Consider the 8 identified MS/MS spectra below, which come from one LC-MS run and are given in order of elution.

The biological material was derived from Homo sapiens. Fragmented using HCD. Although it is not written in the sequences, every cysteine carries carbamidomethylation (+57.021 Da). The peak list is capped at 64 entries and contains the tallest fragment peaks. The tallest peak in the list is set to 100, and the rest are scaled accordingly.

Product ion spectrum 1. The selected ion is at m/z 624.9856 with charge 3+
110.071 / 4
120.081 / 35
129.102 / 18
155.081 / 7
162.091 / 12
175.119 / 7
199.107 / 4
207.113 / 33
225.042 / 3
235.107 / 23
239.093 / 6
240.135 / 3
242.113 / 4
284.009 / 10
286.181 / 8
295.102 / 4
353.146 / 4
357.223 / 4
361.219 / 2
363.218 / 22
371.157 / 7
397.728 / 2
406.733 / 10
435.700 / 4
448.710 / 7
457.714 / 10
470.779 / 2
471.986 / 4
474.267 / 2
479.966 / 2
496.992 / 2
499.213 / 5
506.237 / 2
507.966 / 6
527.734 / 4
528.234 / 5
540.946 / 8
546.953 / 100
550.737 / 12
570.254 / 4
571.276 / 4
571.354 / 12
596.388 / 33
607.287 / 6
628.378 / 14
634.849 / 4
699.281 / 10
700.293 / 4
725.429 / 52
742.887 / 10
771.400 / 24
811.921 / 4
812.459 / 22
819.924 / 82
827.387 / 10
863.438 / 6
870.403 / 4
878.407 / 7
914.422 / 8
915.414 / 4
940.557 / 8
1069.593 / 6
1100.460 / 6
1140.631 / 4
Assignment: FSPGSEQAEKSPGPIVSR
ID confidence: firm
Could also be: none in contention
Cleavages seen: 14 of 17
Fragment annotation:
110.071 / 4 "none"
120.081 / 35 "F immonium"
129.102 / 18 "none"
155.081 / 7 "int(PG)"
162.091 / 12 "none"
175.119 / 7 "y1"
199.107 / 4 "none"
207.113 / 33 "a2"
225.042 / 3 "none"
235.107 / 23 "b2"
239.093 / 6 "none"
240.135 / 3 "none"
242.113 / 4 "int(SPG)"
284.009 / 10 "none"
286.181 / 8 "y5++"
295.102 / 4 "none"
353.146 / 4 "none"
357.223 / 4 "none"
361.219 / 2 "y3"
363.218 / 22 "y7++"
371.157 / 7 "int(PGSE)"
397.728 / 2 "y8-H2O++"
406.733 / 10 "y8++"
435.700 / 4 "none"
448.710 / 7 "none"
457.714 / 10 "none"
470.779 / 2 "y9++"
471.986 / 4 "none"
474.267 / 2 "none"
479.966 / 2 "none"
496.992 / 2 "none"
499.213 / 5 "int(PGSEQ)"
506.237 / 2 "none"
507.966 / 6 "none"
527.734 / 4 "none"
528.234 / 5 "none"
540.946 / 8 "none"
546.953 / 100 "y16+++"
550.737 / 12 "none"
570.254 / 4 "int(PGSEQA)"
571.276 / 4 "none"
571.354 / 12 "y5"
596.388 / 33 "none"
607.287 / 6 "none"
628.378 / 14 "y6"
634.849 / 4 "y12++"
699.281 / 10 "none"
700.293 / 4 "none"
725.429 / 52 "y7"
742.887 / 10 "y14++"
771.400 / 24 "y15++"
811.921 / 4 "none"
812.459 / 22 "y8"
819.924 / 82 "y16++"
827.387 / 10 "none"
863.438 / 6 "y17++"
870.403 / 4 "none"
878.407 / 7 "none"
914.422 / 8 "none"
915.414 / 4 "none"
940.557 / 8 "y9"
1069.593 / 6 "y10"
1100.460 / 6 "none"
1140.631 / 4 "y11"

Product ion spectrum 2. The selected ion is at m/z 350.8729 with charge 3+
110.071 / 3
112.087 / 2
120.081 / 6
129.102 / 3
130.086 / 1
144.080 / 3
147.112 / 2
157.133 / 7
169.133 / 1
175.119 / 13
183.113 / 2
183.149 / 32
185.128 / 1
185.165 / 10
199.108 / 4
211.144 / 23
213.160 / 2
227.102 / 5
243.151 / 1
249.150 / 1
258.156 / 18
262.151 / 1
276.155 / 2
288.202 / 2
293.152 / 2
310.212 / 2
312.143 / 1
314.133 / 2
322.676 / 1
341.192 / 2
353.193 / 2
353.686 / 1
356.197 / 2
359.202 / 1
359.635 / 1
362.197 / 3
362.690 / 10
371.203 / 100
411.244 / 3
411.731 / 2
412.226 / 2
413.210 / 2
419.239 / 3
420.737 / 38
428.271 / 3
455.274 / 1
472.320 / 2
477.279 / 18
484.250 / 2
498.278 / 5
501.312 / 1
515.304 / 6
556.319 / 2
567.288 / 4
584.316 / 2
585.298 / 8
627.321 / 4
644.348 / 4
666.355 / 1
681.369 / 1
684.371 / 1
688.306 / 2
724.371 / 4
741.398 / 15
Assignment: PLVPESPRR
ID confidence: firm
Could also be: none in contention
Cleavages seen: 7 of 8
Fragment annotation:
110.071 / 3 "none"
112.087 / 2 "R-NH3 immonium"
120.081 / 6 "none"
129.102 / 3 "none"
130.086 / 1 "none"
144.080 / 3 "none"
147.112 / 2 "none"
157.133 / 7 "none"
169.133 / 1 "none"
175.119 / 13 "y1"
183.113 / 2 "none"
183.149 / 32 "a2"
185.128 / 1 "none"
185.165 / 10 "int(LV-CO)"
199.108 / 4 "int(PE-CO)"
211.144 / 23 "b2"
213.160 / 2 "int(LV)"
227.102 / 5 "int(PE)"
243.151 / 1 "none"
249.150 / 1 "y4-H2O++"
258.156 / 18 "y4++"
262.151 / 1 "none"
276.155 / 2 "none"
288.202 / 2 "none"
293.152 / 2 "none"
310.212 / 2 "b3"
312.143 / 1 "none"
314.133 / 2 "int(PES)"
322.676 / 1 "y5++"
341.192 / 2 "int(SPR)"
353.193 / 2 "none"
353.686 / 1 "none"
356.197 / 2 "none"
359.202 / 1 "none"
359.635 / 1 "none"
362.197 / 3 "y6-H2O++"
362.690 / 10 "y6-NH3++"
371.203 / 100 "y6++"
411.244 / 3 "y3-NH3"
411.731 / 2 "y7-H2O++"
412.226 / 2 "y7-NH3++"
413.210 / 2 "none"
419.239 / 3 "none"
420.737 / 38 "y7++"
428.271 / 3 "y3"
455.274 / 1 "none"
472.320 / 2 "none"
477.279 / 18 "y8++"
484.250 / 2 "none"
498.278 / 5 "y4-NH3"
501.312 / 1 "none"
515.304 / 6 "y4"
556.319 / 2 "none"
567.288 / 4 "int(PESPR)"
584.316 / 2 "none"
585.298 / 8 "none"
627.321 / 4 "y5-NH3"
644.348 / 4 "y5"
666.355 / 1 "none"
681.369 / 1 "none"
684.371 / 1 "none"
688.306 / 2 "none"
724.371 / 4 "y6-NH3"
741.398 / 15 "y6"

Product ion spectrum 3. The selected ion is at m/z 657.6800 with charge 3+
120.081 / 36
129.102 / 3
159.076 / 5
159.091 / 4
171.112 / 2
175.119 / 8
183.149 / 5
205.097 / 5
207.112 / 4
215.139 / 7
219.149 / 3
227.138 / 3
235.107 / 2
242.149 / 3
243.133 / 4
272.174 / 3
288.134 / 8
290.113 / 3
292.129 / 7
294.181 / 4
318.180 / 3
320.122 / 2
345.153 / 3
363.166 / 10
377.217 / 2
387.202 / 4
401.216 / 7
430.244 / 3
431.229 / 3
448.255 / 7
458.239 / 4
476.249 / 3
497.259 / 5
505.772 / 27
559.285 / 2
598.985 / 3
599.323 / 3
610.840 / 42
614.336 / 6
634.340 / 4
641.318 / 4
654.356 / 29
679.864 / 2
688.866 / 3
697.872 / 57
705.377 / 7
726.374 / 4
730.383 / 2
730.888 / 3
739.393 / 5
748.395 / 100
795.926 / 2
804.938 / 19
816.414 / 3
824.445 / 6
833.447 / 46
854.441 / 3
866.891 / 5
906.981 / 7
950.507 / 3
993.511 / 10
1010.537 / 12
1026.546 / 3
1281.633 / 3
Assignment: ASFGLTSSPIPGLEGRPER
ID confidence: firm
Could also be: none in contention
Cleavages seen: 12 of 18
Fragment annotation:
120.081 / 36 "F immonium"
129.102 / 3 "none"
159.076 / 5 "b2"
159.091 / 4 "none"
171.112 / 2 "int(GL)"
175.119 / 8 "y1"
183.149 / 5 "none"
205.097 / 5 "int(FG)"
207.112 / 4 "int(SF-CO)"
215.139 / 7 "int(LT)"
219.149 / 3 "none"
227.138 / 3 "none"
235.107 / 2 "int(SF)"
242.149 / 3 "none"
243.133 / 4 "int(LE)"
272.174 / 3 "none"
288.134 / 8 "b3-H2O"
290.113 / 3 "none"
292.129 / 7 "int(SFG)"
294.181 / 4 "none"
318.180 / 3 "int(FGL)"
320.122 / 2 "none"
345.153 / 3 "b4-H2O"
363.166 / 10 "b4"
377.217 / 2 "none"
387.202 / 4 "none"
401.216 / 7 "y3"
430.244 / 3 "none"
431.229 / 3 "none"
448.255 / 7 "a5"
458.239 / 4 "b5-H2O"
476.249 / 3 "b5"
497.259 / 5 "y9-NH3++"
505.772 / 27 "y9++"
559.285 / 2 "b6-H2O"
598.985 / 3 "none"
599.323 / 3 "none"
610.840 / 42 "y11++"
614.336 / 6 "y5"
634.340 / 4 "none"
641.318 / 4 "none"
654.356 / 29 "y12++"
679.864 / 2 "none"
688.866 / 3 "y13-H2O++"
697.872 / 57 "y13++"
705.377 / 7 "none"
726.374 / 4 "none"
730.383 / 2 "none"
730.888 / 3 "none"
739.393 / 5 "y14-H2O++"
748.395 / 100 "y14++"
795.926 / 2 "y15-H2O++"
804.938 / 19 "y15++"
816.414 / 3 "none"
824.445 / 6 "y16-H2O++"
833.447 / 46 "y16++"
854.441 / 3 "none"
866.891 / 5 "none"
906.981 / 7 "y17++"
950.507 / 3 "y18++"
993.511 / 10 "y9-NH3"
1010.537 / 12 "y9"
1026.546 / 3 "none"
1281.633 / 3 "none"

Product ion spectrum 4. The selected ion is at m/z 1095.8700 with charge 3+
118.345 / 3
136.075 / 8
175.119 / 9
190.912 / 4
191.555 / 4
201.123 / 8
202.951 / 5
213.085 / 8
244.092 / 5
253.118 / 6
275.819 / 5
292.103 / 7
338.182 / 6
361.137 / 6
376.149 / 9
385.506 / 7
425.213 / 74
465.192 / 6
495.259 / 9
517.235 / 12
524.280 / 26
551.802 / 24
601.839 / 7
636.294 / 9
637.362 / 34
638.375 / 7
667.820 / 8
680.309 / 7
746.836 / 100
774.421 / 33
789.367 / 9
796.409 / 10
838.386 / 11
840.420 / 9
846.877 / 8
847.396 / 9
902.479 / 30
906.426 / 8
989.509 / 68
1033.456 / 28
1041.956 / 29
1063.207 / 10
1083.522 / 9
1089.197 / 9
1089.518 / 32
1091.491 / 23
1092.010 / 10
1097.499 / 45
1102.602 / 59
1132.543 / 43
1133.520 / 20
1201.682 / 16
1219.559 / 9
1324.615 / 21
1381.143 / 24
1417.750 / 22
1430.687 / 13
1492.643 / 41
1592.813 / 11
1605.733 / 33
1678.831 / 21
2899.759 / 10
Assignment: (+42.01)-NHVIRDEEVSSADISSSSEVISQHLVSYR
ID confidence: firm
Could also be: none in contention
Cleavages seen: 14 of 28
Fragment annotation:
118.345 / 3 "none"
136.075 / 8 "Y immonium"
175.119 / 9 "y1"
190.912 / 4 "none"
191.555 / 4 "none"
201.123 / 8 "int(IS)"
202.951 / 5 "none"
213.085 / 8 "none"
244.092 / 5 "none"
253.118 / 6 "none"
275.819 / 5 "none"
292.103 / 7 "none"
338.182 / 6 "y2"
361.137 / 6 "int(SSAD)"
376.149 / 9 "none"
385.506 / 7 "none"
425.213 / 74 "y3"
465.192 / 6 "none"
495.259 / 9 "y8++"
517.235 / 12 "none"
524.280 / 26 "y4"
551.802 / 24 "y9++"
601.839 / 7 "none"
636.294 / 9 "none"
637.362 / 34 "y5"
638.375 / 7 "none"
667.820 / 8 "none"
680.309 / 7 "none"
746.836 / 100 "none"
774.421 / 33 "y6"
789.367 / 9 "none"
796.409 / 10 "y14++"
838.386 / 11 "none"
840.420 / 9 "none"
846.877 / 8 "none"
847.396 / 9 "none"
902.479 / 30 "y7"
906.426 / 8 "b7"
989.509 / 68 "y8"
1033.456 / 28 "none"
1041.956 / 29 "none"
1063.207 / 10 "none"
1083.522 / 9 "none"
1089.197 / 9 "none"
1089.518 / 32 "none"
1091.491 / 23 "none"
1092.010 / 10 "none"
1097.499 / 45 "none"
1102.602 / 59 "y9"
1132.543 / 43 "none"
1133.520 / 20 "none"
1201.682 / 16 "y10"
1219.559 / 9 "none"
1324.615 / 21 "none"
1381.143 / 24 "none"
1417.750 / 22 "y12"
1430.687 / 13 "none"
1492.643 / 41 "none"
1592.813 / 11 "none"
1605.733 / 33 "none"
1678.831 / 21 "y15"
2899.759 / 10 "none"

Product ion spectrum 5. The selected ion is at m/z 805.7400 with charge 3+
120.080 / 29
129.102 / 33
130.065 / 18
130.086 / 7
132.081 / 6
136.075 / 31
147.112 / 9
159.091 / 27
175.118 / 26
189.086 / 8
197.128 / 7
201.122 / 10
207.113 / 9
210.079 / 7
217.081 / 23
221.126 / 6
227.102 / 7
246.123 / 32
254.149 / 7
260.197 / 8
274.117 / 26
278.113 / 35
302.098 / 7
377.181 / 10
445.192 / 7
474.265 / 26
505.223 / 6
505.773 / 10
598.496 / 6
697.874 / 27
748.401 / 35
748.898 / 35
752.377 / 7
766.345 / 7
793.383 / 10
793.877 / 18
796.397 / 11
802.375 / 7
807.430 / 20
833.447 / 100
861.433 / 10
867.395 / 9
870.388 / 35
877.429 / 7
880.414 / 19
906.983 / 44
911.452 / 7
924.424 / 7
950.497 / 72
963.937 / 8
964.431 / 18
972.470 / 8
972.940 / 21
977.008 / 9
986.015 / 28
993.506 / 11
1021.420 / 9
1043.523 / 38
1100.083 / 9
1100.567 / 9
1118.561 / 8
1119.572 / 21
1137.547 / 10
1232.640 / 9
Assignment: TDLDASFGLTSSPIPGLEGRPER
ID confidence: good
Could also be: none in contention
Cleavages seen: 10 of 22
Fragment annotation:
120.080 / 29 "F immonium"
129.102 / 33 "none"
130.065 / 18 "none"
130.086 / 7 "none"
132.081 / 6 "none"
136.075 / 31 "none"
147.112 / 9 "none"
159.091 / 27 "none"
175.118 / 26 "y1"
189.086 / 8 "a2"
197.128 / 7 "none"
201.122 / 10 "none"
207.113 / 9 "none"
210.079 / 7 "none"
217.081 / 23 "b2"
221.126 / 6 "none"
227.102 / 7 "int(PE)"
246.123 / 32 "none"
254.149 / 7 "none"
260.197 / 8 "none"
274.117 / 26 "none"
278.113 / 35 "none"
302.098 / 7 "none"
377.181 / 10 "none"
445.192 / 7 "b4"
474.265 / 26 "none"
505.223 / 6 "none"
505.773 / 10 "y9++"
598.496 / 6 "none"
697.874 / 27 "y13++"
748.401 / 35 "y14++"
748.898 / 35 "y14++ M+1"
752.377 / 7 "none"
766.345 / 7 "none"
793.383 / 10 "none"
793.877 / 18 "none"
796.397 / 11 "none"
802.375 / 7 "none"
807.430 / 20 "none"
833.447 / 100 "y16++"
861.433 / 10 "none"
867.395 / 9 "none"
870.388 / 35 "none"
877.429 / 7 "none"
880.414 / 19 "none"
906.983 / 44 "y17++"
911.452 / 7 "none"
924.424 / 7 "none"
950.497 / 72 "y18++"
963.937 / 8 "none"
964.431 / 18 "none"
972.470 / 8 "none"
972.940 / 21 "none"
977.008 / 9 "y19-H2O++"
986.015 / 28 "y19++"
993.506 / 11 "y9-NH3"
1021.420 / 9 "none"
1043.523 / 38 "y20++"
1100.083 / 9 "y21++"
1100.567 / 9 "none"
1118.561 / 8 "none"
1119.572 / 21 "none"
1137.547 / 10 "none"
1232.640 / 9 "none"

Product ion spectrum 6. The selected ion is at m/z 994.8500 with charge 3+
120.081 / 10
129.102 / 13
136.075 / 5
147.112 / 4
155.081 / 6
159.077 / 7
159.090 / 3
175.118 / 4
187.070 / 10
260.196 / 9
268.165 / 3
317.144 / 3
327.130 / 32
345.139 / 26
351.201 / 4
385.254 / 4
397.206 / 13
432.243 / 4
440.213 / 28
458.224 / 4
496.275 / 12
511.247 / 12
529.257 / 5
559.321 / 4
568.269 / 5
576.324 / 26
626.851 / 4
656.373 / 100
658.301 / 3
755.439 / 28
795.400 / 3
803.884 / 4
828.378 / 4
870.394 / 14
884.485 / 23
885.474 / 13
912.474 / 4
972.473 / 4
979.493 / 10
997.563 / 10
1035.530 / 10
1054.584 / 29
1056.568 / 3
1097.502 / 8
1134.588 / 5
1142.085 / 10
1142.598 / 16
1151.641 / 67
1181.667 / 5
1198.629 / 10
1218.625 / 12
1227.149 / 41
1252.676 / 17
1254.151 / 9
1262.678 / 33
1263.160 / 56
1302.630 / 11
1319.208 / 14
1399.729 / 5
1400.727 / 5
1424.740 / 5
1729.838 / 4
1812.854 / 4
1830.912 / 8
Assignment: PTTRTRPVTRSM(+15.99)GTGDTPGLEVPSSPLR
ID confidence: good
Could also be: none in contention
Cleavages seen: 13 of 27
Fragment annotation:
120.081 / 10 "none"
129.102 / 13 "none"
136.075 / 5 "none"
147.112 / 4 "none"
155.081 / 6 "none"
159.077 / 7 "none"
159.090 / 3 "none"
175.118 / 4 "y1"
187.070 / 10 "none"
260.196 / 9 "none"
268.165 / 3 "int(PGL)"
317.144 / 3 "none"
327.130 / 32 "none"
345.139 / 26 "none"
351.201 / 4 "none"
385.254 / 4 "y3"
397.206 / 13 "int(PGLE)"
432.243 / 4 "none"
440.213 / 28 "none"
458.224 / 4 "none"
496.275 / 12 "int(PGLEV)"
511.247 / 12 "none"
529.257 / 5 "none"
559.321 / 4 "y5"
568.269 / 5 "none"
576.324 / 26 "y11++"
626.851 / 4 "y12++"
656.373 / 100 "y6"
658.301 / 3 "none"
755.439 / 28 "y7"
795.400 / 3 "none"
803.884 / 4 "none"
828.378 / 4 "none"
870.394 / 14 "none"
884.485 / 23 "y8"
885.474 / 13 "none"
912.474 / 4 "none"
972.473 / 4 "none"
979.493 / 10 "none"
997.563 / 10 "y9"
1035.530 / 10 "none"
1054.584 / 29 "y10"
1056.568 / 3 "none"
1097.502 / 8 "none"
1134.588 / 5 "none"
1142.085 / 10 "none"
1142.598 / 16 "none"
1151.641 / 67 "y11"
1181.667 / 5 "none"
1198.629 / 10 "none"
1218.625 / 12 "none"
1227.149 / 41 "none"
1252.676 / 17 "y12"
1254.151 / 9 "none"
1262.678 / 33 "none"
1263.160 / 56 "none"
1302.630 / 11 "none"
1319.208 / 14 "none"
1399.729 / 5 "none"
1400.727 / 5 "b12"
1424.740 / 5 "y14"
1729.838 / 4 "y17"
1812.854 / 4 "none"
1830.912 / 8 "none"

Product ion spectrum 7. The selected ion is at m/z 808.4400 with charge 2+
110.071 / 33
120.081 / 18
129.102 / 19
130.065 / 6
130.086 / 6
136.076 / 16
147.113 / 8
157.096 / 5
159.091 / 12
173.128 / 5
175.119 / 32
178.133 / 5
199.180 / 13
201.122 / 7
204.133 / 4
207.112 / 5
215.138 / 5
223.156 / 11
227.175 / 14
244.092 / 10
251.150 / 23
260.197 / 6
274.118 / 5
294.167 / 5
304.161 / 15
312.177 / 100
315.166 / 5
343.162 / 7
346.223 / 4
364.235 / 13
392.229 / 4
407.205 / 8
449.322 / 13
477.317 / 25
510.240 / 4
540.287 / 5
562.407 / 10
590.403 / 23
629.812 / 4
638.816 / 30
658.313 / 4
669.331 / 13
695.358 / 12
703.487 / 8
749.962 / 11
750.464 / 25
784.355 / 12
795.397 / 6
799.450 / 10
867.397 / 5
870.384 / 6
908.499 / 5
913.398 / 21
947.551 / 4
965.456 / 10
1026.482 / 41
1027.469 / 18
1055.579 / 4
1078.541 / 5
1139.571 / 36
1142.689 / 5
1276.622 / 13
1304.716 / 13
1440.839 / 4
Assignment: LLLHLLEDELDHR
ID confidence: firm
Could also be: none in contention
Cleavages seen: 10 of 12
Fragment annotation:
110.071 / 33 "H immonium"
120.081 / 18 "none"
129.102 / 19 "none"
130.065 / 6 "none"
130.086 / 6 "none"
136.076 / 16 "none"
147.113 / 8 "none"
157.096 / 5 "none"
159.091 / 12 "none"
173.128 / 5 "none"
175.119 / 32 "y1"
178.133 / 5 "none"
199.180 / 13 "a2"
201.122 / 7 "none"
204.133 / 4 "none"
207.112 / 5 "none"
215.138 / 5 "none"
223.156 / 11 "int(LH-CO)"
227.175 / 14 "b2"
244.092 / 10 "none"
251.150 / 23 "int(LH)"
260.197 / 6 "none"
274.118 / 5 "none"
294.167 / 5 "y2-H2O"
304.161 / 15 "none"
312.177 / 100 "y2"
315.166 / 5 "none"
343.162 / 7 "none"
346.223 / 4 "none"
364.235 / 13 "int(LLH)"
392.229 / 4 "none"
407.205 / 8 "none"
449.322 / 13 "a4"
477.317 / 25 "b4"
510.240 / 4 "none"
540.287 / 5 "y4"
562.407 / 10 "a5"
590.403 / 23 "b5"
629.812 / 4 "y10-H2O++"
638.816 / 30 "y10++"
658.313 / 4 "none"
669.331 / 13 "y5"
695.358 / 12 "y11++"
703.487 / 8 "b6"
749.962 / 11 "none"
750.464 / 25 "none"
784.355 / 12 "y6"
795.397 / 6 "none"
799.450 / 10 "none"
867.397 / 5 "none"
870.384 / 6 "none"
908.499 / 5 "none"
913.398 / 21 "y7"
947.551 / 4 "b8"
965.456 / 10 "none"
1026.482 / 41 "y8"
1027.469 / 18 "none"
1055.579 / 4 "none"
1078.541 / 5 "none"
1139.571 / 36 "y9"
1142.689 / 5 "none"
1276.622 / 13 "y10"
1304.716 / 13 "b11"
1440.839 / 4 "none"

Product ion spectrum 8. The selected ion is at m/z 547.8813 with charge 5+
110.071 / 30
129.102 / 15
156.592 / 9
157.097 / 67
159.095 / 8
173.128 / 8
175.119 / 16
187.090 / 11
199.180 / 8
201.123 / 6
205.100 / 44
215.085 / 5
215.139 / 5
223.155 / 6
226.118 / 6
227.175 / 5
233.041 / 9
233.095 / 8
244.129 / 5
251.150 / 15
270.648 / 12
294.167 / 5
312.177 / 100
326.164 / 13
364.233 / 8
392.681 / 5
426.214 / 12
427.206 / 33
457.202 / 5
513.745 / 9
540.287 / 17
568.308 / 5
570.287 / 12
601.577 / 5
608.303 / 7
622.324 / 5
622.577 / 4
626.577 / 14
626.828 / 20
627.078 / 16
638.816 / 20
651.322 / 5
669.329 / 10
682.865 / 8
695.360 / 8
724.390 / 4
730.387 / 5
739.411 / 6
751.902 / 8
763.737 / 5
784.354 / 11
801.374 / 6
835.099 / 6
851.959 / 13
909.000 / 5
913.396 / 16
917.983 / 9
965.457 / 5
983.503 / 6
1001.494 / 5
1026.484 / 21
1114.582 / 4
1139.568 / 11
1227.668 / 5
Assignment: (+42.01)-MCLTEDKISLLLHLLEDELDHR
ID confidence: firm
Could also be: none in contention
Cleavages seen: 14 of 21
Fragment annotation:
110.071 / 30 "H immonium"
129.102 / 15 "none"
156.592 / 9 "y2++"
157.097 / 67 "none"
159.095 / 8 "none"
173.128 / 8 "int(IS-CO)"
175.119 / 16 "y1"
187.090 / 11 "none"
199.180 / 8 "int(LL-CO)"
201.123 / 6 "int(IS)"
205.100 / 44 "y3-H2O++"
215.085 / 5 "none"
215.139 / 5 "int(LT)"
223.155 / 6 "int(LH-CO)"
226.118 / 6 "none"
227.175 / 5 "int(LL)"
233.041 / 9 "none"
233.095 / 8 "none"
244.129 / 5 "int(DK)"
251.150 / 15 "int(LH)"
270.648 / 12 "y4++"
294.167 / 5 "y2-H2O"
312.177 / 100 "y2"
326.164 / 13 "y5-H2O++"
364.233 / 8 "int(LLH)"
392.681 / 5 "y6++"
426.214 / 12 "y10+++"
427.206 / 33 "y3"
457.202 / 5 "y7++"
513.745 / 9 "y8++"
540.287 / 17 "y4"
568.308 / 5 "y14+++"
570.287 / 12 "y9++"
601.577 / 5 "none"
608.303 / 7 "none"
622.324 / 5 "none"
622.577 / 4 "none"
626.577 / 14 "none"
626.828 / 20 "none"
627.078 / 16 "none"
638.816 / 20 "y10++"
651.322 / 5 "y5-H2O"
669.329 / 10 "y5"
682.865 / 8 "none"
695.360 / 8 "y11++"
724.390 / 4 "none"
730.387 / 5 "none"
739.411 / 6 "none"
751.902 / 8 "y12++"
763.737 / 5 "y19+++"
784.354 / 11 "y6"
801.374 / 6 "none"
835.099 / 6 "none"
851.959 / 13 "y14++"
909.000 / 5 "none"
913.396 / 16 "y7"
917.983 / 9 "none"
965.457 / 5 "none"
983.503 / 6 "none"
1001.494 / 5 "none"
1026.484 / 21 "y8"
1114.582 / 4 "none"
1139.568 / 11 "y9"
1227.668 / 5 "none"